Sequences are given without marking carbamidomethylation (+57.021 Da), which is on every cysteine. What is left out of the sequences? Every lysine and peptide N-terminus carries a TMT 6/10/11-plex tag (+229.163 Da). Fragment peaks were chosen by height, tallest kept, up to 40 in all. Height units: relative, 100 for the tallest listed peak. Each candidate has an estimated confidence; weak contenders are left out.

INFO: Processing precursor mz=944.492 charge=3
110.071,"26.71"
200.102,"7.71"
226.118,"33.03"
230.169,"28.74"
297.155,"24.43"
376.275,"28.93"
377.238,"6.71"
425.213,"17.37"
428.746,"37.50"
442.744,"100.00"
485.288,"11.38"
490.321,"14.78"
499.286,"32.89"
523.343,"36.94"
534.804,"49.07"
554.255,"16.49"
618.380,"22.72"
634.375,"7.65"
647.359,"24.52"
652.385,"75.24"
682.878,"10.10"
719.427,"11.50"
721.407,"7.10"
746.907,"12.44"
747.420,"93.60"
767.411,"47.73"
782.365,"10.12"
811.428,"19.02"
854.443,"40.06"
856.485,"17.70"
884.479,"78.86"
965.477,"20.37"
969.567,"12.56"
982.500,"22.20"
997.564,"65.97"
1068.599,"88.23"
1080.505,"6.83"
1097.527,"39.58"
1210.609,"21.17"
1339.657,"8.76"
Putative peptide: FLQEHLAPQAQEIDQSN(deam)EFK (99%)
PTMs: deamidation on N17 | Molecular formula: C121[13C]8H197N29[15N]2O40 | Calculated monoisotopic mass: 2830.4543 Da | Explained intensity: 95% | Bonds covered: 18 of 19 | Observed mass: 2830.454 Da | Stretches of unproven order: P8-Q9
Interpreted peaks: 376.275 [y(1)] | 523.343 [y(2)] | 652.385 [y(3)] | 767.411 [y(4)] | 854.443 [y(5)] | 982.500 [y(6)] | 1097.527 [y(7)] | 1210.609 [y(8)] | 1339.657 [y(9)] | 377.238 [b(1)] | 490.321 [b(2)] | 618.380 [b(3)] | 747.420 [b(4)] | 884.479 [b(5)] | 442.744 [b(5)++] | 997.564 [b(6)] | 499.286 [b(6)++] | 1068.599 [b(7)] | 534.804 [b(7)++] | 647.359 [b(9)++] | 682.878 [b(10)++] | 746.907 [b(11)++] | 811.428 [b(12)++] | 634.375 [y(3)-H2O] | 965.477 [y(6)-NH3] | 1080.505 [y(7)-NH3] | 719.427 [a(4)] | 856.485 [a(5)] | 969.567 [a(6)] | 200.102 [int(QA)] | 226.118 [int(PQ)] | 297.155 [int(APQ)] | 425.213 [int(PQAQ)] | 554.255 [int(PQAQE)] | 110.071 [immonium H] | 230.169 [cleaved tag]

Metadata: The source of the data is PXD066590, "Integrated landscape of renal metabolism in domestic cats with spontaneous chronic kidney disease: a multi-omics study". Source organism: Felis catus. Sample details: material: kidney cortex. The digest was prepared with trypsin. Which instrument? Orbitrap Fusion Lumos.